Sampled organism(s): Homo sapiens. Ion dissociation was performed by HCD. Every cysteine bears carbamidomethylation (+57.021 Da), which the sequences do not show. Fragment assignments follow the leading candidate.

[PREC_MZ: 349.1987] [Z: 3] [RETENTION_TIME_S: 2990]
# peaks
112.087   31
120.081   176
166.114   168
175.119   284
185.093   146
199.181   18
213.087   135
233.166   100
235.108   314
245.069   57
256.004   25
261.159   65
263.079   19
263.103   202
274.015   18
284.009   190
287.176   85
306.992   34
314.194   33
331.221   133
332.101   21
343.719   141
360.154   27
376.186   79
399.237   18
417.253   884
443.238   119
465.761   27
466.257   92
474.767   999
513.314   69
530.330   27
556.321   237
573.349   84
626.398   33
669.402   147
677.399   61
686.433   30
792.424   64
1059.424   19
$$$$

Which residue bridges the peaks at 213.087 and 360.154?
It works out to 147.067, which fits phenylalanine (F) (residue mass 147.068).

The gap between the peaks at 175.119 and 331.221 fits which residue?
Difference 156.102, in line with arginine (R) (residue mass 156.101).

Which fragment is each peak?
474.767 -> y7^2 | 417.253 -> y6^2 | 235.108 -> int(DF-CO) | 175.119 -> y1 | 556.321 -> y4-NH3 | 263.103 -> int(DF) | 120.081 -> imm. F | 166.114 -> y2^2 | 669.402 -> y5-NH3 | 185.093 -> a2 | 343.719 -> y5^2 | 213.087 -> b2 | 331.221 -> y2 | 443.238 -> y3-NH3 | 233.166 -> int(FL-CO) | 466.257 -> y7-NH3^2 | 287.176 -> y4^2 | 573.349 -> y4 | 376.186 -> int(DFL) | 261.159 -> int(FL) | 314.194 -> y2-NH3 | 112.087 -> imm. R-NH3 | 686.433 -> y5 | 360.154 -> b3 | 465.761 -> y7-H2O^2 | 399.237 -> int(LER)

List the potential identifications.
PDFLLERR (confidence 99%)

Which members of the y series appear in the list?
y1, y2, y4, y5, y6 and y7.

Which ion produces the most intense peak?
The peak at m/z 474.767 belongs to y7^2, i.e. the last 7 residues (DFLLERR), charge 2+.

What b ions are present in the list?
b2 and b3.